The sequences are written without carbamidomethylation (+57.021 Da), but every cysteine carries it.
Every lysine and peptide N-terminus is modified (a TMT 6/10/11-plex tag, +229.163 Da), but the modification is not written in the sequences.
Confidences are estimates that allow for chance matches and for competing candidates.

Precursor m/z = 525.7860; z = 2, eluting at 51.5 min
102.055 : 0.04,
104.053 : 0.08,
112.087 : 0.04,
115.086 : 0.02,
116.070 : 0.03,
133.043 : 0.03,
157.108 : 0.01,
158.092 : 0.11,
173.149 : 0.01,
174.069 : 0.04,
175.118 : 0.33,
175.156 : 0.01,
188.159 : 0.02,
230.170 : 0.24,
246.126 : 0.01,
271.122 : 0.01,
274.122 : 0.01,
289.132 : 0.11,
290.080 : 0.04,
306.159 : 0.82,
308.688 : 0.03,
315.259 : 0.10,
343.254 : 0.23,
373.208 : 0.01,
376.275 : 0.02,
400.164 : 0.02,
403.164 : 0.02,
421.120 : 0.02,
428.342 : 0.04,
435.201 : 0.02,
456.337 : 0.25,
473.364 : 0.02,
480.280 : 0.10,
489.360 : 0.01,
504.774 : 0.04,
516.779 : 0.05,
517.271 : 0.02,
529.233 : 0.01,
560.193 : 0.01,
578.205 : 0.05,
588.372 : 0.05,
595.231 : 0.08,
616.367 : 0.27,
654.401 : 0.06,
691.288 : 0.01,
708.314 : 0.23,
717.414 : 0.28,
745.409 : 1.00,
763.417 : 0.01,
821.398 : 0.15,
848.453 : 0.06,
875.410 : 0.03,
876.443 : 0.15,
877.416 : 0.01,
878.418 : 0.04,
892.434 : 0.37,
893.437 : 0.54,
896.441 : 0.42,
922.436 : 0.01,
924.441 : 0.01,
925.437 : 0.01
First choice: no reliable match
Observed mass: 1049.557 Da

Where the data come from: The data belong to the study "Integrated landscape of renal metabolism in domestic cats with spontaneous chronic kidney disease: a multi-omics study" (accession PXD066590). Species: Felis catus. Conditions of this sample: material: kidney cortex. Proteins were subjected to digestion with trypsin. What were the spectra measured on? Orbitrap Fusion Lumos.